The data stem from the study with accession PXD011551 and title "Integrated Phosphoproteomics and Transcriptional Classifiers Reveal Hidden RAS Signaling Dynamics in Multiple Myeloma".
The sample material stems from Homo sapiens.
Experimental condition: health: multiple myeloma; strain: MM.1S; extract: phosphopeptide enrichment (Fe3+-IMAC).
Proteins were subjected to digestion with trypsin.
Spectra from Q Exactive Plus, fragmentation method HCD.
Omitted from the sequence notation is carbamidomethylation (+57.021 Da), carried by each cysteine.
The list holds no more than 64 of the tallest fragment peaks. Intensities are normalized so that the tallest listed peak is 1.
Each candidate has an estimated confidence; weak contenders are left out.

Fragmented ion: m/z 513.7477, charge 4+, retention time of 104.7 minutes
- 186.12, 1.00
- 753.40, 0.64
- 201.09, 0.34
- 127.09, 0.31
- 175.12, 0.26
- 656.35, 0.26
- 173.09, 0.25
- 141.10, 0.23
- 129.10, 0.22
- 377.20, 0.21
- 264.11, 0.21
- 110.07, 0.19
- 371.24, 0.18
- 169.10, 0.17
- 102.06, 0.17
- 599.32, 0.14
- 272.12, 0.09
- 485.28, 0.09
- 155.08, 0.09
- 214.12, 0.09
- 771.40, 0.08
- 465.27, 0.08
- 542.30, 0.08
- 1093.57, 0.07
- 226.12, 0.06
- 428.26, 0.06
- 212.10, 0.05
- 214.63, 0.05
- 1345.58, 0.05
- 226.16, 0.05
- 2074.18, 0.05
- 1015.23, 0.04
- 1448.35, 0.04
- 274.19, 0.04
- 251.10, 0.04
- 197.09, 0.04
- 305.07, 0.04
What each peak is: E immonium (102.06); H immonium (110.07); int PG-CO (127.09); int PG (155.08); int AE-CO (173.09); y1+ (175.12); y3++ (186.12); b2-NH3+ (197.09); int AE (201.09); int PGG (212.10); b2+ (214.12); y4++ (214.63); int PK (226.16); int AEA (272.12); y2+ (274.19); y3+ (371.24); y9++ (377.20); y4+ (428.26); y5+ (485.28); y6+ (542.30); y7+ (599.32); y8+ (656.35); y9+ (753.40); y12+ (1093.57)
Hits:
1. NVAEALGHS(+79.97)PKDPGGGGGPVR: 0.99
Modifications: phosphorylation on S9; Theoretical neutral mass: 2050.9586 Da; Intensity explained: 78%; Bond coverage: 11 of 20; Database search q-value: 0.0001; From protein: Interferon regulatory factor 2-binding protein 1 (IRF2BP1, Q8IU81); Organism: Homo sapiens